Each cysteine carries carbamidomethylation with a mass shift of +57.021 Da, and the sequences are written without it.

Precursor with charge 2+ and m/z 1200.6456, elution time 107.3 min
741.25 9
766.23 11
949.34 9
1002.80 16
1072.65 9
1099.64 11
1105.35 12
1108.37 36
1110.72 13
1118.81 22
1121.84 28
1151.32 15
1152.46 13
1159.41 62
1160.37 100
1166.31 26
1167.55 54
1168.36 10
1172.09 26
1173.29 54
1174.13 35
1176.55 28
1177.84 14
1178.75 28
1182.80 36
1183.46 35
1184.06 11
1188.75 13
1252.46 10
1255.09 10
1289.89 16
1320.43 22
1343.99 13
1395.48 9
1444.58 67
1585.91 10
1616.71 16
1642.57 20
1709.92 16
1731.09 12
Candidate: SGLSPQTLLDVLDLGAIANPMFK
Confidence in the match: 0.60
Neutral mass: 2399.277 Da
Matched peaks:
766.23 b8-H2O
1176.55 y11
1289.89 y12
1616.71 y15

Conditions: The protein sample was treated with trypsin for digestion. Tandem mass spectra were obtained by CID. Expect fragment mass errors of up to 0.5 m/z.